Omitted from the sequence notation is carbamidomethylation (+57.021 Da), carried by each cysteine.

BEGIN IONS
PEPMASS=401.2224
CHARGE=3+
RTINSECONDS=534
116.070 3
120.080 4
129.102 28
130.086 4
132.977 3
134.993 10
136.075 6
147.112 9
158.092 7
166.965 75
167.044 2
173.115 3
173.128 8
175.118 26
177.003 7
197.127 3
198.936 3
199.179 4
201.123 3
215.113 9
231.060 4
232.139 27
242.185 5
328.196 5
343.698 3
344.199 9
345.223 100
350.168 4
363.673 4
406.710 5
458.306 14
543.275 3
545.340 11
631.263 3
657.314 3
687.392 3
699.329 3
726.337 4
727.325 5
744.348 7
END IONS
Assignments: 175.118 [y1]; 232.139 [y2]; 345.223 [y3]; 173.115 [y3^2+]; 458.306 [y4]; 545.340 [y5]; 242.185 [b2]; 543.275 [b5]; 657.314 [b6]; 744.348 [b7]; 158.092 [y1-17]; 215.113 [y2-17]; 328.196 [y3-17]; 726.337 [b7-18]; 727.325 [b7-17]; 363.673 [b7-18^2+]; 173.128 [int SI-28]; 201.123 [int SI]; 231.060 [int DD]
Peptide matches:
1. IKDDANSIIGR | 98%
Modified residues: none
Monoisotopic mass: 1200.6463 Da
Precursor error: -0.7 ppm
Share of listed intensity explained: 57%
Backbone bonds with an ion: 7 of 10
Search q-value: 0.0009
Protein match: Extracellular superoxide dismutase [Cu-Zn] 3 (sodC, Q54RQ1)
Position in protein: 129-139
Order taken from the database: I1-K2, D3-A5

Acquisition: Organisms in this study: Dictyostelium discoideum and Salmonella enterica subsp. enterica serovar Typhimurium str. 14028S. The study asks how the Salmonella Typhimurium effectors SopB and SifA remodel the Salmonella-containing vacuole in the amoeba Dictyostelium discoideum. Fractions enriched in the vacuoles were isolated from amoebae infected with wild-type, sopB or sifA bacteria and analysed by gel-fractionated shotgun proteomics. Sample details: fraction: gel slice 5. The protease here was trypsin. Mass spectrometer: Q Exactive. Fragmentation method: HCD.